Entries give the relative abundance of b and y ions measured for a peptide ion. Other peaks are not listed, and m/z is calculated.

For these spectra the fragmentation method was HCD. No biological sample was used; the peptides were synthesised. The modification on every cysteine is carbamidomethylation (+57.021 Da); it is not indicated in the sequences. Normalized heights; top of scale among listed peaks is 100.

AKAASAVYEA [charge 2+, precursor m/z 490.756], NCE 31
```
200.139, 9 (b2+)
219.098, 16 (y2+)
271.176, 3 (b3+)
300.179, 4 (b7++)
342.214, 5 (b4+)
381.711, 3 (b8++)
382.161, 14 (y3+)
429.246, 8 (b5+)
446.232, 2 (b9++)
500.283, 22 (b6+)
599.351, 100 (b7+)
762.414, 56 (b8+)
891.457, 12 (b9+)
```

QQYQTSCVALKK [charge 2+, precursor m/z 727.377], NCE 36
```
147.113, 35 (y1+)
257.124, 53 (b2+)
275.208, 77 (y2+)
388.292, 39 (y3+)
420.188, 26 (b3+)
459.329, 39 (y4+)
558.397, 20 (y5+)
654.324, 10 (b11++)
805.460, 56 (y7+)
906.508, 100 (y8+)
1034.566, 42 (y9+)
1197.630, 73 (y10+)
```

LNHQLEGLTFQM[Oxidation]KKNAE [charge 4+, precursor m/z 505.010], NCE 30
```
148.060, 8 (y1+)
219.098, 5 (y2+)
247.130, 6 (b4++)
303.672, 5 (b5++)
365.193, 16 (b3+)
368.193, 5 (b6++)
368.687, 5 (y6++)
396.704, 6 (b7++)
432.716, 6 (y7++)
461.235, 9 (y4+)
493.252, 37 (b4+)
506.250, 30 (y8++)
556.774, 73 (y9++)
606.336, 32 (b5+)
613.316, 17 (y10++)
635.316, 41 (y16+++)
641.827, 100 (y11++)
706.348, 33 (y12++)
735.378, 7 (b6+)
736.366, 6 (y6+)
762.890, 5 (y13++)
792.400, 13 (b7+)
864.424, 10 (y7+)
```

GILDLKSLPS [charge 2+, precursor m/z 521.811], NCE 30
```
171.113, 35 (b2+)
203.103, 100 (y2+)
284.197, 8 (b3+)
399.224, 7 (b4+)
436.758, 10 (y8++)
512.308, 9 (b5+)
531.314, 17 (y5+)
644.398, 23 (y6+)
727.435, 10 (b7+)
759.425, 35 (y7+)
840.519, 22 (b8+)
872.509, 29 (y8+)
```

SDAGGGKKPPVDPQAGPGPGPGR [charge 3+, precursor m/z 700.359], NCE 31
```
203.066, 31 (b2+)
274.103, 11 (b3+)
319.174, 15 (y7++)
347.685, 7 (y8++)
388.146, 5 (b5+)
483.267, 20 (y5+)
495.759, 96 (y11++)
497.769, 16 (b11++)
540.289, 11 (y6+)
555.283, 100 (b12++)
573.263, 13 (b7+)
637.342, 55 (y7+)
667.839, 16 (b14++)
694.363, 98 (y8+)
699.860, 49 (y15++)
701.358, 25 (b8+)
703.357, 13 (b15++)
731.868, 9 (b16++)
765.400, 78 (y9+)
798.410, 5 (b9+)
893.459, 18 (y10+)
913.487, 15 (y20++)
949.006, 7 (y21++)
990.512, 95 (y11+)
994.532, 13 (b11+)
1105.538, 7 (y12+)
1109.559, 51 (b12+)
1398.712, 7 (y15+)
```

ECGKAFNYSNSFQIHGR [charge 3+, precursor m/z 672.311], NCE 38
```
175.119, 57 (y1+)
185.103, 19 (y3++)
232.140, 71 (y2+)
290.081, 10 (b2+)
369.199, 100 (y3+)
379.209, 11 (y6++)
422.725, 5 (y7++)
482.283, 85 (y4+)
529.224, 13 (b9++)
546.234, 6 (b5+)
610.342, 71 (y5+)
693.302, 12 (b6+)
757.410, 51 (y6+)
807.345, 9 (b7+)
844.442, 57 (y7+)
958.485, 43 (y8+)
1045.517, 39 (y9+)
1208.581, 8 (y10+)
```

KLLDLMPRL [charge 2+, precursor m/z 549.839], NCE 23
```
132.102, 13 (y1+)
242.186, 24 (b2+)
355.270, 11 (b3+)
385.256, 20 (y3+)
470.297, 32 (b4+)
516.296, 21 (y4+)
583.381, 12 (b5+)
629.380, 42 (y5+)
714.422, 14 (b6+)
744.407, 48 (y6+)
857.491, 100 (y7+)
970.575, 77 (y8+)
```

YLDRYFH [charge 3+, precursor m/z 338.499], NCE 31
```
156.077, 100 (y1+)
303.145, 12 (y2+)
311.658, 21 (y4++)
369.172, 27 (y5++)
425.714, 49 (y6++)
466.208, 4 (y3+)
548.283, 14 (b4+)
622.310, 3 (y4+)
737.337, 15 (y5+)
```

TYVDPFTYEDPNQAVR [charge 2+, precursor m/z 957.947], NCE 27
```
175.119, 16 (y1+)
265.118, 92 (b2+)
364.187, 15 (b3+)
479.214, 31 (b4+)
576.266, 8 (b5+)
684.379, 100 (y6+)
718.844, 84 (y12++)
776.357, 18 (y13++)
799.406, 38 (y7+)
824.383, 11 (b7+)
928.448, 50 (y8+)
1091.512, 57 (y9+)
1192.559, 45 (y10+)
1339.628, 19 (y11+)
1436.680, 73 (y12+)
1551.707, 41 (y13+)
1650.776, 9 (y14+)
```